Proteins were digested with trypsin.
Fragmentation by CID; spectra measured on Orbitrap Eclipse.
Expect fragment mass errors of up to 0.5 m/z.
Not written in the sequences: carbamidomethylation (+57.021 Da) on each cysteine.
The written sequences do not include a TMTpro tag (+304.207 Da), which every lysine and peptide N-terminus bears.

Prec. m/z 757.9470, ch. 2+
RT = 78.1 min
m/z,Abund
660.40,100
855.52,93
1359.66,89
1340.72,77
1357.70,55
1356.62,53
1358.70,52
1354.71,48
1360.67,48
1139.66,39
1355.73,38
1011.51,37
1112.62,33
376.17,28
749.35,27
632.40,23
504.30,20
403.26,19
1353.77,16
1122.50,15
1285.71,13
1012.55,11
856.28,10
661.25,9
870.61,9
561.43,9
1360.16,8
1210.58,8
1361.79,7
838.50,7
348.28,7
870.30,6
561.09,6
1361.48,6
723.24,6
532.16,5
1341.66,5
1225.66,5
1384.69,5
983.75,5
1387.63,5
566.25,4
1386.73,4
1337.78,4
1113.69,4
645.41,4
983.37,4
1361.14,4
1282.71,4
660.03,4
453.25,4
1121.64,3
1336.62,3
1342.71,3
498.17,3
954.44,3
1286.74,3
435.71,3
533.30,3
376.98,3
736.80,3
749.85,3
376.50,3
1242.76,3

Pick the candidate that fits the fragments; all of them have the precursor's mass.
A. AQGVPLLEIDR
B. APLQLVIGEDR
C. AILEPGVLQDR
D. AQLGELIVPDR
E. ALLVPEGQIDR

Answer A: AQGVPLLEIDR. Compare the matched b and y ions: 16 for A, 4 for B, 4 for C, 6 for D and 6 for E.

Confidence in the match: confident, 99%
Matched peaks: {"y3": 403.26, "y4": 532.16, "y5": 645.41, "y7": 855.52, "y9": 1011.51, "y10": 1139.66, "b1": 376.17, "b2": 504.30, "b4": 660.40, "b6": 870.61, "b7": 983.75, "b8": 1112.62, "b9": 1225.66, "b10": 1340.72, "y7-17": 838.50, "y10-18": 1121.64, "a1": 348.28, "a4": 632.40, "b3 or y10-18^2": 561.43, "b4 isotope": 661.25, "y9 isotope": 1012.55, "b8 isotope": 1113.69, "b10 isotope": 1341.66}